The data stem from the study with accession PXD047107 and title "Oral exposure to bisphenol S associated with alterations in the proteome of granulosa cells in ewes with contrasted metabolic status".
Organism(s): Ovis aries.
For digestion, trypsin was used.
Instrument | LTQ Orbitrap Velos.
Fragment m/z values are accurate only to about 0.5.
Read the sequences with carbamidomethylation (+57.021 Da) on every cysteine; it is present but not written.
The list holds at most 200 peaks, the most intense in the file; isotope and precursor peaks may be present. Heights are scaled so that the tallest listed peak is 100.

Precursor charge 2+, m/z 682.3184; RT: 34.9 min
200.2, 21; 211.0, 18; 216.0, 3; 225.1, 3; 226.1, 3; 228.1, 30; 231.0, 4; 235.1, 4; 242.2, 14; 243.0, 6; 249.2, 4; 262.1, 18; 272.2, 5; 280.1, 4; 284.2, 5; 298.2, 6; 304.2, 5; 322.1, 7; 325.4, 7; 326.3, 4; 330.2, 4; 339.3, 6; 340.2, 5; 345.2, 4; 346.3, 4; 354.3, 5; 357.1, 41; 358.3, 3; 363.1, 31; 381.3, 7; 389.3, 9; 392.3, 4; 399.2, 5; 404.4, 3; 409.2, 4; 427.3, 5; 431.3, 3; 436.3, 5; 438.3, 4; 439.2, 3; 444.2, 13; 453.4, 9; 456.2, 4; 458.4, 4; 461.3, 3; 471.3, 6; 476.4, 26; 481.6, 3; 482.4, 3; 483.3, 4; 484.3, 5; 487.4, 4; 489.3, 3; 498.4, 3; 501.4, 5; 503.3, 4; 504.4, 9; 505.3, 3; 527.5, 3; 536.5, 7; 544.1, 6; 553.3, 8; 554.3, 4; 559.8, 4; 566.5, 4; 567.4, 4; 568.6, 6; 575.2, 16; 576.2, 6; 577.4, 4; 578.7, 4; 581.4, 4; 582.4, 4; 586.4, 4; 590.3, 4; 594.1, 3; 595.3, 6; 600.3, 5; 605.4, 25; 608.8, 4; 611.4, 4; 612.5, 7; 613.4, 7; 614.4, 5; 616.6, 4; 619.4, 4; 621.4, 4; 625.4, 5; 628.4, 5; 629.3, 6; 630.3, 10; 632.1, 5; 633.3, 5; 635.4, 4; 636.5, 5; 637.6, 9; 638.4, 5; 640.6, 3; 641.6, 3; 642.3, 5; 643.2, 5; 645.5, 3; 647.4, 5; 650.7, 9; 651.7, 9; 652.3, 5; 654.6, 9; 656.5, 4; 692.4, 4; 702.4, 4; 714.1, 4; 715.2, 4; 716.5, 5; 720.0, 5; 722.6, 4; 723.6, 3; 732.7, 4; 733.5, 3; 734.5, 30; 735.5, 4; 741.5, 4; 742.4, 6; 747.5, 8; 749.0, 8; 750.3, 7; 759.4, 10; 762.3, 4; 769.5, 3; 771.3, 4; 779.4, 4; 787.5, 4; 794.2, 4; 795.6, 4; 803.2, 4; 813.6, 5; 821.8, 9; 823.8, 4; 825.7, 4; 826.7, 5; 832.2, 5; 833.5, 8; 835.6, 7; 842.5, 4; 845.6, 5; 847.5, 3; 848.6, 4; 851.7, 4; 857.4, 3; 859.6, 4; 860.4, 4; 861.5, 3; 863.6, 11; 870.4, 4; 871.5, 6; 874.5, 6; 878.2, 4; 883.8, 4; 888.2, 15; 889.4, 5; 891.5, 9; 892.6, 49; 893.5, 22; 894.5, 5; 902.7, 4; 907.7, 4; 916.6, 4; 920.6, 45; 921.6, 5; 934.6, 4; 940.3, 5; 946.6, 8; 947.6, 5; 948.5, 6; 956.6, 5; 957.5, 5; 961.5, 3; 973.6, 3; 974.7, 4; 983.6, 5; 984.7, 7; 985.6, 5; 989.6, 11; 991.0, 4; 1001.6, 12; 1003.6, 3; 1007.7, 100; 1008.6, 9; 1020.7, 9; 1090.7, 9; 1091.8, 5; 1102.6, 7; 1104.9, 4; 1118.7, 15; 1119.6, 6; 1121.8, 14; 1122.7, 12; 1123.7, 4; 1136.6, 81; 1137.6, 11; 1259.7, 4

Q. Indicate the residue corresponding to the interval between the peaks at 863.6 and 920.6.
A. A difference of 57.0 is observed; it matches glycine (G), residue mass 57.0.

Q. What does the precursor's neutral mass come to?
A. 1362.622 Da. Working: subtract the proton mass 1.00728 from the m/z, then multiply by 2.

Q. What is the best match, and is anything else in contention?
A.
1. NLESGEEELTSR [very strong]

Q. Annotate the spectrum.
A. 200.2 is a2 | 211.0 is b2-NH3 | 228.1 is b2 | 262.1 is y2 | 339.3 is b3-H2O | 357.1 is b3 | 358.3 is b3 M+1 | 363.1 is y3 | 427.3 is b4-NH3 | 444.2 is b4 | 476.4 is y4 | 483.3 is b5-H2O | 484.3 is b5-NH3 | 501.4 is b5 | 504.4 is y9++ | 605.4 is y5 | 630.3 is b6 | 734.5 is y6 | 735.5 is y6 M+1 | 759.4 is b7 | 863.6 is y7 | 888.2 is b8 | 920.6 is y8 | 921.6 is y8 M+1 | 989.6 is y9-H2O | 1001.6 is b9 | 1007.7 is y9 | 1008.6 is y9 M+1 | 1102.6 is b10 | 1136.6 is y10 | 1137.6 is y10 M+1

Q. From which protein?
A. Serine/threonine-protein phosphatase PGAM5, mitochondrial (JEQ12_007197, A0A6P7D163), residues 77 to 88; number of other genes with the same peptide: 1.

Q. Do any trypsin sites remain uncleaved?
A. The peptide contains none.

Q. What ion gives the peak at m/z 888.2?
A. What appears at m/z 888.2 is b8, namely the first 8 residues (NLESGEEE), charge 1+.

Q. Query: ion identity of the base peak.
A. The identity of the m/z 1007.7 peak is y9: the last 9 residues (SGEEELTSR), charge 1+.